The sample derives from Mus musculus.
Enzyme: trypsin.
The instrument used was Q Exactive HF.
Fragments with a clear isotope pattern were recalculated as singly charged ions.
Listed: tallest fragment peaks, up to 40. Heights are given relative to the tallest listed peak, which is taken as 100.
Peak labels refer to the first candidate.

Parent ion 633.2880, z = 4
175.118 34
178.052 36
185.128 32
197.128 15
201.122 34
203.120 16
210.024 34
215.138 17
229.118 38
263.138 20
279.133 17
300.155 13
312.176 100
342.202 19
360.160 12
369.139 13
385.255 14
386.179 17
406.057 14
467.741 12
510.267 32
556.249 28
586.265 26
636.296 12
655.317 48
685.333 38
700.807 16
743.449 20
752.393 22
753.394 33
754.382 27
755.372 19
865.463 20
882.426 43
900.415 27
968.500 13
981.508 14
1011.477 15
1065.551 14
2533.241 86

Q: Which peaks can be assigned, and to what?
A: 175.118 -> y1, 312.176 -> y2, 556.249 -> y4, 655.317 -> y5, 754.382 -> y6, 882.426 -> y7, 1011.477 -> y8, 636.296 -> y10++, 700.807 -> y11++, 386.179 -> b3, 586.265 -> b5, 685.333 -> b6, 900.415 -> b8, 201.122 -> int(VE-CO), 229.118 -> int(VE), 300.155 -> int(EAV), 360.160 -> int(MVE)

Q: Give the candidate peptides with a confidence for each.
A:
* TFHEAVSQMVEMEEQVVEDHR | 0.99

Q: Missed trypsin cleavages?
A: The peptide contains none.

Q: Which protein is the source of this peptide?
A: Kinesin-like protein KIF2A (Kif2a, P28740), residues 608 to 628.

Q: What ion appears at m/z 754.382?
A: Ion: y6. m/z: 754.382. Corresponds to the last 6 residues (VVEDHR), charge 1+.

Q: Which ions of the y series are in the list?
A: y1, y2, y4, y5, y6, y7, y8, y10 and y11.